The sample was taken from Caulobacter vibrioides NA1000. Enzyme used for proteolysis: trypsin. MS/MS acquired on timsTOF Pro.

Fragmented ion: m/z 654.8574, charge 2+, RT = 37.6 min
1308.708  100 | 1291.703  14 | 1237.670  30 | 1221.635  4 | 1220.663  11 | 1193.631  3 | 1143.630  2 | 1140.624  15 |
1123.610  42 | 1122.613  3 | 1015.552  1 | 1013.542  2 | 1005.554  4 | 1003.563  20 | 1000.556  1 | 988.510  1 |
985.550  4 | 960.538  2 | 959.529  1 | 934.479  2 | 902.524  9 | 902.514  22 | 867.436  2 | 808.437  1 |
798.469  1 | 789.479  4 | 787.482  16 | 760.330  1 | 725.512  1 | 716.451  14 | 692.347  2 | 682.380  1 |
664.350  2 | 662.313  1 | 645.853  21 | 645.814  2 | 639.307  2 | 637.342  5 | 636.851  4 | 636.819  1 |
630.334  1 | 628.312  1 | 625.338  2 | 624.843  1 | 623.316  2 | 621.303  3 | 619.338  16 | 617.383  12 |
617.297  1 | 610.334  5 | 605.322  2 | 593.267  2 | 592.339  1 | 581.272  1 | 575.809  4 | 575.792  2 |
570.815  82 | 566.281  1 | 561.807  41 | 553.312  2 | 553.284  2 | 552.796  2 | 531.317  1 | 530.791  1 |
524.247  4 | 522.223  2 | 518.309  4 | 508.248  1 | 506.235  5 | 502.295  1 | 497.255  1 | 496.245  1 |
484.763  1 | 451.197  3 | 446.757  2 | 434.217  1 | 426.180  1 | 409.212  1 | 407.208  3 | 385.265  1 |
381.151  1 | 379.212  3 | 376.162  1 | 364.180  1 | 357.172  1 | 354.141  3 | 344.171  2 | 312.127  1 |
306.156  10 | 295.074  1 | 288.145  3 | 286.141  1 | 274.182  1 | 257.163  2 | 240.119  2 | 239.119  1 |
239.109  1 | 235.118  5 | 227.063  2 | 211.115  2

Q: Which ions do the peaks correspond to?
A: 274.182 is y2 +VR, 518.309 is y4 +ML, 617.383 is y5 +V, 716.451 is y6 +V, 787.482 is y7 +A, 902.514 is y8 +D, 1003.563 is y9 +T, 1140.624 is y10 +H, 570.815 is y10^2, 1237.670 is y11 +P, 619.338 is y11^2, 306.156 is b3 +APH, 407.208 is b4 +T, 522.223 is b5 +D, 593.267 is b6 +A, 692.347 is b7 +V, 257.163 is y2-NH3, 985.550 is y9-H2O, 1122.613 is y10-H2O, 1123.610 is y10-NH3, 561.807 is y10-H2O^2, 1220.663 is y11-NH3, 610.334 is y11-H2O^2, 288.145 is b3-H2O, 379.212 is a4, 645.853 is precursor-H2O^2, 1308.708 is precursor, 235.118 is PH internal, 286.141 is DAV internal, 354.141 is HTD internal, 451.197 is PHTD internal, 621.303 is PHTDAV internal

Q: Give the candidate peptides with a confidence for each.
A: APHTDAVVMLVR (prob. 0.99)